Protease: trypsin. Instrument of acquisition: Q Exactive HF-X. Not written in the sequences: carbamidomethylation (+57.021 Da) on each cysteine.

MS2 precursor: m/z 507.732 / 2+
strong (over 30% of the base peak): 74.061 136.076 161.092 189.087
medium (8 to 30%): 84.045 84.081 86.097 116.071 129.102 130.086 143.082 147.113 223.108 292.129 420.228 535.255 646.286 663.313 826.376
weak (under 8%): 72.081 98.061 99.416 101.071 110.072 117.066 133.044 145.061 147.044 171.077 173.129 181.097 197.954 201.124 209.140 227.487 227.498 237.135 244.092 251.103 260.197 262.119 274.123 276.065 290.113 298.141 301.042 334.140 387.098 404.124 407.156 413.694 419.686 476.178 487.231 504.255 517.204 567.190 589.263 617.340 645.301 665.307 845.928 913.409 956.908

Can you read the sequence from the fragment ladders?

The precursor ion at m/z 507.732 carries charge 2+, so its neutral mass is 1013.449 Da.

y series read C-terminus first; origin at water plus a proton (19.018):
y1 147.113: +128.095 = K
y2 260.197: +113.084 = L/I
y3 420.228: +160.031 = C(+57.02)
y4 535.255: +115.027 = D
y5 663.313: +128.058 = Q
y6 826.376: +163.063 = Y
y7 913.409: +87.033 = S
Last y ion to whole peptide (MH+): 101.05 = T

The match is TSYQDCIK (calculated mass 1013.449 Da). The masses do not tell L from I, so that choice is not read from the ladders.

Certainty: 99%
Fragment annotation: 136.076 [Y immonium] | 161.092 [a2] | 74.061 [a1] | 189.087 [b2] | 535.255 [y4] | 223.108 [SY-28 internal] | 826.376 [y6] | 86.097 [L/I immonium] | 663.313 [y5] | 646.286 [y5-17] | 147.113 [y1] | 420.228 [y3] | 84.081 [K-17 immonium] | 129.102 [y1-18] | 84.045 [Q-17 immonium] | 292.129 [YQ internal] | 130.086 [y1-17] | 276.065 [DC internal] | 913.409 [y7] | 334.140 [b3-18] | 260.197 [y2] | 404.124 [QDC internal] | 645.301 [y5-18] | 407.156 [YQD internal] | 101.071 [Q immonium] | 171.077 [b2-18] | 251.103 [SY internal] | 274.123 [CI internal] | 567.190 [YQDC internal] | 244.092 [QD internal] | 413.694 [y6(2+)] | 133.044 [C(cam) immonium]